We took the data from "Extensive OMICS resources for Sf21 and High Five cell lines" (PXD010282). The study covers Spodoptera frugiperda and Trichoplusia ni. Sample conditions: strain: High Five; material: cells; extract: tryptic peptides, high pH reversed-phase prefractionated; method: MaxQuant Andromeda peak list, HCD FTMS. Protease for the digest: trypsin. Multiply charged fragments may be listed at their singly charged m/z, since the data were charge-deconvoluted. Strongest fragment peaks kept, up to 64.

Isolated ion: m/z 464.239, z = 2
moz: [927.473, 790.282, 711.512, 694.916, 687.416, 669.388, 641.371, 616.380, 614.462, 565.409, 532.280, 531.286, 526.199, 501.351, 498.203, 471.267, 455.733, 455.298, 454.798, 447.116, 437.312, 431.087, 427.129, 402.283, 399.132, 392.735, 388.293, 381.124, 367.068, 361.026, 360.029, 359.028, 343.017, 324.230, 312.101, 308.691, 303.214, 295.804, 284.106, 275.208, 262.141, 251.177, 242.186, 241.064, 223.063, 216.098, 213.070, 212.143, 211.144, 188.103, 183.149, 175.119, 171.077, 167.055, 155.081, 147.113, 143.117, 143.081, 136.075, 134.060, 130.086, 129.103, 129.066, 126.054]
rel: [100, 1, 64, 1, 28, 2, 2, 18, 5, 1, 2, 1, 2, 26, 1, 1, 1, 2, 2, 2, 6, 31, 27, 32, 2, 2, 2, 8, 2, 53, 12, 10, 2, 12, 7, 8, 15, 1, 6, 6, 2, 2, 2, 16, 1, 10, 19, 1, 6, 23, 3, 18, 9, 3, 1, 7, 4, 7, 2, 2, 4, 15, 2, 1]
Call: C(pyrocam)PADVVKR - 0.90
Bond coverage: 7 of 7 | Measured neutral mass: 926.463 Da
Labelled peaks:
m/z 927.473: parent
m/z 402.283: y3
m/z 687.416: y6
m/z 427.129: b4
m/z 501.351: y4
m/z 213.070: a2
m/z 175.119: y1
m/z 616.380: y5
m/z 241.064: b2
m/z 303.214: y2
m/z 308.691: y5^2+
m/z 312.101: b3
m/z 284.106: a3
m/z 392.735: y7^2+
m/z 526.199: b5
m/z 399.132: a4
m/z 251.177: y4^2+
m/z 498.203: a5